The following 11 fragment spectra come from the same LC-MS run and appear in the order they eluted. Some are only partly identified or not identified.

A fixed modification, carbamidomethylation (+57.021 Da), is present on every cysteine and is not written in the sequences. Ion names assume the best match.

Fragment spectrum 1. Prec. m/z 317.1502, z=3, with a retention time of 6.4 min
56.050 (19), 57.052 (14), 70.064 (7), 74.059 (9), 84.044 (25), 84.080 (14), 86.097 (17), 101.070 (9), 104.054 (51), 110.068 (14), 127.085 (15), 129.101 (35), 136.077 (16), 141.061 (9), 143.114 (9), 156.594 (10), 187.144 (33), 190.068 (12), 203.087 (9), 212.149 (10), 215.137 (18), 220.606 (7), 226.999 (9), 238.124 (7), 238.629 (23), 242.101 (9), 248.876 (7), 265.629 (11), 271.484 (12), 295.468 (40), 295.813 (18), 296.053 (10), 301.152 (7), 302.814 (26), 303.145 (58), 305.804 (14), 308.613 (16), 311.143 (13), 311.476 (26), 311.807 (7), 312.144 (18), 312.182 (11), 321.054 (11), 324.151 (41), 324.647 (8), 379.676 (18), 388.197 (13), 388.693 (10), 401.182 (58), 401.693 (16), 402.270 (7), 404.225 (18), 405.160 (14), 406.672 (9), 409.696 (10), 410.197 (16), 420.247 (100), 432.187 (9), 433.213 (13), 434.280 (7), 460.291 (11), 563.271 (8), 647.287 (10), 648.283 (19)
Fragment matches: {"312.18": "y2 +HR", "156.59": "y2 2+", "238.12": "y3 2+ +Y", "647.29": "y5 +GD", "324.15": "y5 2+", "409.70": "y6 2+ +K(+43.01)", "303.15": "b2 +MK(+43.01)", "401.18": "y6-NH3 2+", "311.14": "parent-H2O 3+", "311.48": "parent-NH3 3+", "104.05": "imm. M", "136.08": "imm. Y"}
Peptide: MK(+43.01)GDYHR
Confidence: tentative
Could also be: (+43.01)-MKGDYHR (doubtful)

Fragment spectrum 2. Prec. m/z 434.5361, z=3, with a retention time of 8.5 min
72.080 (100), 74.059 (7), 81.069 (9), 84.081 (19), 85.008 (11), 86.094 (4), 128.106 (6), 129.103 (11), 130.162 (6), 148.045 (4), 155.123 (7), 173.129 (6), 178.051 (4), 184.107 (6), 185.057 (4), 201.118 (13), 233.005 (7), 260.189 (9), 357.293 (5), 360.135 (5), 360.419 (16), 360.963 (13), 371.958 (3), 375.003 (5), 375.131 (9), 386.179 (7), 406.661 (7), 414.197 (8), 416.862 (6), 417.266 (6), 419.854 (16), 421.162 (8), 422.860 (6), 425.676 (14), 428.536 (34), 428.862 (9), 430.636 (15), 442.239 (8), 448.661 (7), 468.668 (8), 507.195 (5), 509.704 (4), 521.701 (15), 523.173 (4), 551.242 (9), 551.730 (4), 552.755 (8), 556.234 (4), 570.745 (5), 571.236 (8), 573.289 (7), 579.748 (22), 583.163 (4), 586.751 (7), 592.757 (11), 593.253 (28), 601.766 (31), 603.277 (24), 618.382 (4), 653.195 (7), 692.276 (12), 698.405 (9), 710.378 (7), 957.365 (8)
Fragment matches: {"74.06": "y1 2+ +K", "618.38": "y5", "386.18": "y6 2+ +D(+37.95)", "551.24": "y9 2+ +NSE", "601.77": "y10 2+ +T", "406.66": "b7 2+", "521.70": "b9 2+ +TE", "129.10": "y1-H2O", "592.76": "y10-H2O 2+", "593.25": "y10-NH3 2+", "448.66": "b8-NH3 2+", "173.13": "a2", "428.54": "parent-H2O 3+", "428.86": "parent-NH3 3+", "72.08": "imm. V", "84.08": "imm. K-NH3", "86.09": "imm. L/I"}
Peptide: VTNSEDKTELK with a calcium ion in place of two protons (+37.947 Da) (unlocalised)
Confidence: fairly confident

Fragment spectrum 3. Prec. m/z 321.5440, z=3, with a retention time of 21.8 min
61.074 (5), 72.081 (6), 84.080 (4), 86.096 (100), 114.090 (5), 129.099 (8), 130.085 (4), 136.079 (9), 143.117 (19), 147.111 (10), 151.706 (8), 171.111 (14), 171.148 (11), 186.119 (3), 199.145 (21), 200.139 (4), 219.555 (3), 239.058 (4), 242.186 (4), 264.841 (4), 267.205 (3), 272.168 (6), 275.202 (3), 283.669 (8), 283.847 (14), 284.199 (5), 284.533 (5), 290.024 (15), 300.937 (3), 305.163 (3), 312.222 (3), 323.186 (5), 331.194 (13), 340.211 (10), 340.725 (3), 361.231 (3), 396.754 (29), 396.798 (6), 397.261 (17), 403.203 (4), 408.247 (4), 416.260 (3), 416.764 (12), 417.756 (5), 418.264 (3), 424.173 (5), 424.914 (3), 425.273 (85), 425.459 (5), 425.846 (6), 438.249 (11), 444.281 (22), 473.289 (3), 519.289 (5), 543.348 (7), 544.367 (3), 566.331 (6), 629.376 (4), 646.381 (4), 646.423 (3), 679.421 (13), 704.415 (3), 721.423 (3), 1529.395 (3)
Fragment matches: {"147.11": "y1 +K", "438.25": "y4 +PHG", "566.33": "y5 +K", "283.67": "y5 2+", "679.42": "y6 +L", "340.21": "y6 2+", "396.75": "y7 2+ +L", "425.27": "y8 2+ +G", "283.85": "y8 3+", "171.11": "b2 +IG", "284.20": "b3 +L", "130.09": "y1-NH3", "143.12": "a2", "242.19": "internal LK", "84.08": "imm. K-NH3", "86.10": "imm. L/I"}
Peptide: IGLLKPHGK
Confidence: confident

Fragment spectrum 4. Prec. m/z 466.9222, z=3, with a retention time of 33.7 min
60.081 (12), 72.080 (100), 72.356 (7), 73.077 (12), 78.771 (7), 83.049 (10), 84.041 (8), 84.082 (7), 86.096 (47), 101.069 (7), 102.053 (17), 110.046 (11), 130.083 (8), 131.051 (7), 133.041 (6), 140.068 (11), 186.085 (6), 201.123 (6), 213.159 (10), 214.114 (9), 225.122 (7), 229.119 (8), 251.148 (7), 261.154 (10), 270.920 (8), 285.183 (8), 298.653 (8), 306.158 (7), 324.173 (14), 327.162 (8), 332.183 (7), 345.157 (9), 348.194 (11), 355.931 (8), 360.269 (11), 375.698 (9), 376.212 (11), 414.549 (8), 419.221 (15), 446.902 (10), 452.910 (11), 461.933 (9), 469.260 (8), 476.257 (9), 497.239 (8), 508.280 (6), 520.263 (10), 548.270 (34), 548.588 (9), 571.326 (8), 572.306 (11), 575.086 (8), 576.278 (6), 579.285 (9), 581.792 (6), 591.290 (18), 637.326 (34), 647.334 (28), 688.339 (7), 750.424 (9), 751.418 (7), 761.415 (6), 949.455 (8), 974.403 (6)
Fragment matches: {"261.15": "y2 +NK", "520.26": "y4 +CV", "591.29": "y5 +A", "497.24": "b4", "348.19": "b6 2+ +VV", "579.29": "b5-NH3", "345.16": "internal LAC", "72.08": "imm. V", "84.08": "imm. K-NH3", "86.10": "imm. L/I", "133.04": "imm. C(cam)"}
Peptide: SK(+43.01)THVVLACVNK
Confidence: doubtful

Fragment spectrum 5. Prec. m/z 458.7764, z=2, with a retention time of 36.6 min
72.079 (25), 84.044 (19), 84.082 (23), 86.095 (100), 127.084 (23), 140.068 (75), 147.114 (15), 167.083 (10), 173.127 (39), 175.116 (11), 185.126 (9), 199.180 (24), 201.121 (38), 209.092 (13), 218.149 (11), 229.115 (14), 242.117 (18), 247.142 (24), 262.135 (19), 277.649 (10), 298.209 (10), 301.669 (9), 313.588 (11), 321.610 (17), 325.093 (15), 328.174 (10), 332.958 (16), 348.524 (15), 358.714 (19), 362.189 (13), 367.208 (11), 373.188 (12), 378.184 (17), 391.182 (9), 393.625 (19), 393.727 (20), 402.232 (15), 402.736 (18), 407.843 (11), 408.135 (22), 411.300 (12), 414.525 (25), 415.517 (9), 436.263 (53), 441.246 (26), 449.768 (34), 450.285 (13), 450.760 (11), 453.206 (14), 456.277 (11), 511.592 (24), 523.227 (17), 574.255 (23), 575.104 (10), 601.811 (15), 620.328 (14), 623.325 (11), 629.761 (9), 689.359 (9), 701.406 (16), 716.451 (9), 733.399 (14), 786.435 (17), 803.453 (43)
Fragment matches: {"147.11": "y1 +K", "262.14": "y2 +D", "358.71": "y6 2+", "803.45": "y7 +S", "402.23": "y7 2+", "201.12": "b2 +IS", "786.44": "y7-NH3", "173.13": "a2", "449.77": "parent-H2O 2+", "86.10": "imm. L/I"}
Peptide: ISK(+43.01)GLLDK
Confidence: leaning

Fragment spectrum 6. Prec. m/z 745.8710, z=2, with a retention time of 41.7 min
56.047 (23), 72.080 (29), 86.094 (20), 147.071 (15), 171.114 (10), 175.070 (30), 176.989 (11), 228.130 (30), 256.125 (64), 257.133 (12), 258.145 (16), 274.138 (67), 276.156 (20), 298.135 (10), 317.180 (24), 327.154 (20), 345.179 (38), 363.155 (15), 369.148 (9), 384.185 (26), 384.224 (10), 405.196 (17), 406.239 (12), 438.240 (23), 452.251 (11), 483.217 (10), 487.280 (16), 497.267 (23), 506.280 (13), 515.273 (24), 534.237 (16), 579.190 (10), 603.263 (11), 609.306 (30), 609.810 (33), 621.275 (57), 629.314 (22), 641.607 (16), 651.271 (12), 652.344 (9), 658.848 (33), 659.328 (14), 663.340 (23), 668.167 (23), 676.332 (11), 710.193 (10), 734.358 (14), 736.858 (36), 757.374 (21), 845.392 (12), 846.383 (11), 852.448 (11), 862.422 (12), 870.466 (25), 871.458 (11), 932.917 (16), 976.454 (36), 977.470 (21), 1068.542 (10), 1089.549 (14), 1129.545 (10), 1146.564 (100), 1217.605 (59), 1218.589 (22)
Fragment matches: none
Peptide: no confident match

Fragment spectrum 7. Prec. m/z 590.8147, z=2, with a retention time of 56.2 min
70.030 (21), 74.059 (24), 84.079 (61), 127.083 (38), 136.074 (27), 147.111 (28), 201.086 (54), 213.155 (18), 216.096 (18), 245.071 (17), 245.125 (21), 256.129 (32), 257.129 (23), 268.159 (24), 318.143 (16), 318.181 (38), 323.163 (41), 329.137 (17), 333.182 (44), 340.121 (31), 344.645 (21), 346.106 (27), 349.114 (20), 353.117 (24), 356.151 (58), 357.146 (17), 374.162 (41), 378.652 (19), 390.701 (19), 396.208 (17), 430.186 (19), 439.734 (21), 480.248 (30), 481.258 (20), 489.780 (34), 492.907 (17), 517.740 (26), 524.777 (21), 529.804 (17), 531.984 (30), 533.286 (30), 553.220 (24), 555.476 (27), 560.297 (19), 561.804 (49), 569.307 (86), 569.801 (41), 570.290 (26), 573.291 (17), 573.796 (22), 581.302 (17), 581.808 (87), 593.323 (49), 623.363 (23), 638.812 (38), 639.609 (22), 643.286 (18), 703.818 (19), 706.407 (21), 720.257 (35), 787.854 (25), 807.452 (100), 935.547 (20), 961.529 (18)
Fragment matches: {"147.11": "y1 +K", "593.32": "y5", "706.41": "y6 +L", "807.45": "y7 +T", "935.55": "y8 +K", "245.07": "b2 +DE", "581.30": "parent-H2O 2+", "74.06": "imm. T", "84.08": "imm. K-NH3", "581.81": "parent-H2O 2+ iso1"}
Peptide: DEKTLLFGEK picked at isotope +1
Confidence: fairly confident

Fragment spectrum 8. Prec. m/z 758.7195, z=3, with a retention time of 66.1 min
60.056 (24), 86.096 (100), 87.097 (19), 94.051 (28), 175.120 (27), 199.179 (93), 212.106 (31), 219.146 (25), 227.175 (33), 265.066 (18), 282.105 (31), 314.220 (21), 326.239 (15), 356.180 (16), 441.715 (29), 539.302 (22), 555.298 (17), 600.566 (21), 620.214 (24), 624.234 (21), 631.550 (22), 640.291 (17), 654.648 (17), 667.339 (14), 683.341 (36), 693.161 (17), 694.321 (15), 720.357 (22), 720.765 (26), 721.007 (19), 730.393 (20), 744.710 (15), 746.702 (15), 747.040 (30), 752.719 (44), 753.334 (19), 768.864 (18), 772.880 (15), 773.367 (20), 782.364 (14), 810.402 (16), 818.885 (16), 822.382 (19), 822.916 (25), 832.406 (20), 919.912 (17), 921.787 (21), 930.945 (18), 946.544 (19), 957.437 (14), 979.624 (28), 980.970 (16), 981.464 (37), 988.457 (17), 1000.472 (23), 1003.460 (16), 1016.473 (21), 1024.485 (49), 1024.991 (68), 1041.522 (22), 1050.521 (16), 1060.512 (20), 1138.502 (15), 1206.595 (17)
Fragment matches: {"175.12": "y1 +R", "539.30": "y5", "772.88": "y14 2+", "980.97": "y18 2+", "1024.49": "y19 2+ +S", "227.18": "b2 +LI", "730.39": "b7", "1050.52": "b20 2+", "1041.52": "b20-H2O 2+", "199.18": "a2", "752.72": "parent-H2O 3+", "86.10": "imm. L/I", "1024.99": "y19 2+ iso1"}
Peptide: LISTSEVILPNSENTVGGHLR and a calcium ion in place of two protons (+37.947 Da), position not fixed by the fragments
Confidence: doubtful

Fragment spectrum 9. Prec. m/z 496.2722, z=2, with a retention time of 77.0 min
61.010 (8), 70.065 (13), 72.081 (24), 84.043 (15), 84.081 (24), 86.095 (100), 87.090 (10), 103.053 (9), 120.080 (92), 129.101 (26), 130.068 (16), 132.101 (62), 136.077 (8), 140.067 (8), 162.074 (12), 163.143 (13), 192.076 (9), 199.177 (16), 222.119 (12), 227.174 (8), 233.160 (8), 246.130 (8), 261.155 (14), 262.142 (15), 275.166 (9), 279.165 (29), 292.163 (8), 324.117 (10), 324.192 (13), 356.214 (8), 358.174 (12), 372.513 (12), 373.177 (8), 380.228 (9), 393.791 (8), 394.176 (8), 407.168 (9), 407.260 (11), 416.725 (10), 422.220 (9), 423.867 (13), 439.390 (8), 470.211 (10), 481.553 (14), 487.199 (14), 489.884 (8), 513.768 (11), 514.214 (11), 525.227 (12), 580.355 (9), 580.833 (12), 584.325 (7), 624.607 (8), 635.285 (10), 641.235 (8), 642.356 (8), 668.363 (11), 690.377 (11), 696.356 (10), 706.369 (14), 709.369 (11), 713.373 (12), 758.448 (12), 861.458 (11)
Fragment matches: {"132.10": "y1 +L", "279.17": "y2 +F", "227.17": "b2 +LL", "356.21": "b3 +E", "642.36": "b5 +K(+43.01)D", "713.37": "b6 +A", "261.16": "y2-H2O", "696.36": "b6-NH3", "422.22": "b7-NH3 2+", "199.18": "a2", "84.04": "imm. E-H2O", "86.10": "imm. L/I", "120.08": "imm. F"}
Peptide: LLEK(+43.01)DAFL
Confidence: fairly confident

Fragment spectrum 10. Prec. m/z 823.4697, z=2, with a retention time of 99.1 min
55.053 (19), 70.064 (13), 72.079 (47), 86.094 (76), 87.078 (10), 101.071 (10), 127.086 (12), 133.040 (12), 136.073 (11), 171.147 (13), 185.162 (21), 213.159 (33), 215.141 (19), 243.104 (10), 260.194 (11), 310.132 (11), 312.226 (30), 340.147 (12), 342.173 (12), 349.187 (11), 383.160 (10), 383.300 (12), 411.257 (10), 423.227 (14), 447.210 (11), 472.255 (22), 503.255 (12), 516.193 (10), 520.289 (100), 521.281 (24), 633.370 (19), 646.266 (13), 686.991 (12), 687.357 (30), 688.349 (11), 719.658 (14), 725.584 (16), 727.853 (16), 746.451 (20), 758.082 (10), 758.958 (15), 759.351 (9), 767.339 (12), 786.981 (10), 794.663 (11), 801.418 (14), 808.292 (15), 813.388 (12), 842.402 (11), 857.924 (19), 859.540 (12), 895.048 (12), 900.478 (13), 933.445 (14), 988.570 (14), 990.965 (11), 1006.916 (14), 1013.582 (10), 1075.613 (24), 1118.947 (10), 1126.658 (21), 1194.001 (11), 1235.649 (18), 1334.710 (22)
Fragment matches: {"423.23": "y3 +TFR", "520.29": "y4 +P", "633.37": "y5 +I", "746.45": "y6 +L", "859.54": "y7 +L", "988.57": "y8 +E", "1075.61": "y9 +S", "1235.65": "y10 +C", "1334.71": "y11 +V", "213.16": "b2 +VL", "312.23": "b3 +V", "900.48": "b8", "1013.58": "b9 +L", "1126.66": "b10 +I", "503.26": "y4-NH3", "185.16": "a2", "472.26": "internal LVVC", "70.06": "imm. P", "72.08": "imm. V", "86.09": "imm. L/I"}
Peptide: VLVVCSELLIPTFR
Confidence: leaning

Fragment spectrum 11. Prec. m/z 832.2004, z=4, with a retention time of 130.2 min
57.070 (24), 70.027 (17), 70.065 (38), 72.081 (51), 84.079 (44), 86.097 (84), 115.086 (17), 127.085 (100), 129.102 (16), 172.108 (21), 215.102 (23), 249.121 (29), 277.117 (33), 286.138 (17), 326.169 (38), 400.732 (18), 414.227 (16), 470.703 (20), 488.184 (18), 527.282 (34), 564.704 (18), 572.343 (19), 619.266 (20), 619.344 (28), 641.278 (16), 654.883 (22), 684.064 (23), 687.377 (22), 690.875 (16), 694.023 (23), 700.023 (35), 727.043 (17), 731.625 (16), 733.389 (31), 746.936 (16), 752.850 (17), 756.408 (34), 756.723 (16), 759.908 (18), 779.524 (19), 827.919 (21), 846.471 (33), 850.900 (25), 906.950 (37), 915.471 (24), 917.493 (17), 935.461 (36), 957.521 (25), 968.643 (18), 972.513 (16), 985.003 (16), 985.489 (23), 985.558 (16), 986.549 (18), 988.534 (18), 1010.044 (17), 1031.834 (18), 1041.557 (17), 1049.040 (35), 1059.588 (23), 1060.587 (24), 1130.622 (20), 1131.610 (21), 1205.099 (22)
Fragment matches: {"619.34": "y5", "733.39": "y6 +N", "846.47": "y7 +L", "917.49": "y8 +A", "988.53": "y9 +A", "1059.59": "y10 +A", "1130.62": "y11 +A", "277.12": "b2 +FE", "619.27": "b5 +ENV", "906.95": "b16 2+", "1049.04": "b18 2+ +IK(+43.01)", "756.41": "b20 3+ +VA", "129.10": "y1-H2O", "1041.56": "y10-H2O", "249.12": "a2", "326.17": "internal PDL", "70.07": "imm. P", "72.08": "imm. V", "84.08": "imm. K-NH3", "86.10": "imm. L/I", "1060.59": "y10 iso1"}
Peptide: FEENVGVPDLKEDQVLIK(+43.01)VAAAALNPIDFK
Confidence: doubtful

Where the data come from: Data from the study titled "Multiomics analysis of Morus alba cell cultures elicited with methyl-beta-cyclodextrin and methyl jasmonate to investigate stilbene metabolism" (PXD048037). The sample under study is from Morus alba. Sample details: material: suspension culture cells; extract: total protein, phenol extraction, tryptic digest. The protease here was trypsin. Instrument used: 6550 iFunnel Q-TOF LC/MS. Fragmentation used: CID.